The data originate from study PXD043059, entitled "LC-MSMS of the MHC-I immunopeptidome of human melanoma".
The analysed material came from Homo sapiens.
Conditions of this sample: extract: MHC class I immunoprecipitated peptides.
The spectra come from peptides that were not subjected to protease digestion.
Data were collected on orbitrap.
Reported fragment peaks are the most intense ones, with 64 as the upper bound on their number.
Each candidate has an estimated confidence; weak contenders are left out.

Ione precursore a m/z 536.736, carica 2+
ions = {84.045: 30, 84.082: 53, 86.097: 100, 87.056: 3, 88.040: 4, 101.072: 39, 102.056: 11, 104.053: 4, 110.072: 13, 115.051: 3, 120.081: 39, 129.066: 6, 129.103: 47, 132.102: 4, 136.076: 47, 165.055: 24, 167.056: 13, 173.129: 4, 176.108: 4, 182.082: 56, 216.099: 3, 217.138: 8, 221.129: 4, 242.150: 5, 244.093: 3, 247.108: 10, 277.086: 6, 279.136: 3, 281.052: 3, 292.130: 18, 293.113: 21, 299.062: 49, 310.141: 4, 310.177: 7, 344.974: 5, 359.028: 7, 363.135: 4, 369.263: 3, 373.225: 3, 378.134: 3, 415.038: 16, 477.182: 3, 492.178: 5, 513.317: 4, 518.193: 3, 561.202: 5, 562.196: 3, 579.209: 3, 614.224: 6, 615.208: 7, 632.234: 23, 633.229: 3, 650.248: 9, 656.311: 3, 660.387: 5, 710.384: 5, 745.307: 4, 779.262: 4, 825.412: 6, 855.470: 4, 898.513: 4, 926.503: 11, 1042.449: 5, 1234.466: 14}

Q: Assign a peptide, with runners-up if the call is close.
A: NTM(+15.99)ESALQY (prob. 0.99)

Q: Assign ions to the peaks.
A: 84.05: E-H2O immonium | 86.10: L/I immonium | 87.06: a1 | 101.07: Q immonium | 102.06: E immonium | 104.05: M immonium | 136.08: Y immonium | 182.08: y1 | 216.10: b2 | 292.13: y2-H2O | 293.11: y2-NH3 | 310.14: y2 | 363.14: b3 | 378.13: internal-TM(+15.99)E | 492.18: b4 | 561.20: b5-H2O | 579.21: b5 | 632.23: b6-H2O | 650.25: b6

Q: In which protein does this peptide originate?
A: Cysteine--tRNA ligase, cytoplasmic (CARS1, P49589), residues 447 to 455.